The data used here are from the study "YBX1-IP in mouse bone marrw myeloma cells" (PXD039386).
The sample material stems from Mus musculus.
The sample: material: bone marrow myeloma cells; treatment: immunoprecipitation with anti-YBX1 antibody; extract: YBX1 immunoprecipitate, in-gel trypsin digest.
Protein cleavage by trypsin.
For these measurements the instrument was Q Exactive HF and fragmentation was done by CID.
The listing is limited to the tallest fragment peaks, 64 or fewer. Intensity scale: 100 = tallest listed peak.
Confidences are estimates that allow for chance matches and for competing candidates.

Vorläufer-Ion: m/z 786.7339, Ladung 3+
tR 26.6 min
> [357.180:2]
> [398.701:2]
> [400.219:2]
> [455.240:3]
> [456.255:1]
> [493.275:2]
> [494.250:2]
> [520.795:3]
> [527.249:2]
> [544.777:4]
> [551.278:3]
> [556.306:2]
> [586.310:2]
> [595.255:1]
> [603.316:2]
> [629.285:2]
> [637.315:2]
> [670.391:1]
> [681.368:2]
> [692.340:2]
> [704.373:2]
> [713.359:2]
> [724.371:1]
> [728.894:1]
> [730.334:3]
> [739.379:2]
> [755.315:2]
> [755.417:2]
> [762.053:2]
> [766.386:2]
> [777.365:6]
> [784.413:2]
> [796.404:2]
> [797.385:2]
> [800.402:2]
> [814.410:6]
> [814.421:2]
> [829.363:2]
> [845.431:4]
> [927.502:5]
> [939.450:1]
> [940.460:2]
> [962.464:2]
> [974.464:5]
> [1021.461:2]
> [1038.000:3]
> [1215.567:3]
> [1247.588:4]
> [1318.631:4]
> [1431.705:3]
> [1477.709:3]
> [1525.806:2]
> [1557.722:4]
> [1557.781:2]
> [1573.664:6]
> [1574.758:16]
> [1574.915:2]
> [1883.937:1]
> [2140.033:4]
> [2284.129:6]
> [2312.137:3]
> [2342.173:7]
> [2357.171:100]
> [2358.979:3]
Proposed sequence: [Carbamidomethyl]-KVDGQQTIIAC[Carbamidomethyl]IESHQFQAK
P(correct): 20%
Runners-up: K[Carbamidomethyl]VDGQQTIIAC[Carbamidomethyl]IESHQFQAK (prob. 10%); KVD[Carbamidomethyl]GQQTIIAC[Carbamidomethyl]IESHQFQAK (prob. 5%); other (prob. 65%)
Measured neutral mass: 2357.180 Da
Assignments under the best match: y4 = 493.275, y7 = 845.431, y8 = 974.464, y10 = 1247.588, y11 = 1318.631, y12 = 1431.705, b3 = 400.219, b6 = 713.359, b6²⁺ = 357.180, b7 = 814.410, b8 = 927.502, b9²⁺ = 520.795, b10²⁺ = 556.306, y14-H2O²⁺ = 814.421, y16-H2O = 1883.937, b7-H2O = 796.404, b7-NH3 = 797.385, b7-H2O²⁺ = 398.701, b8-H2O²⁺ = 455.240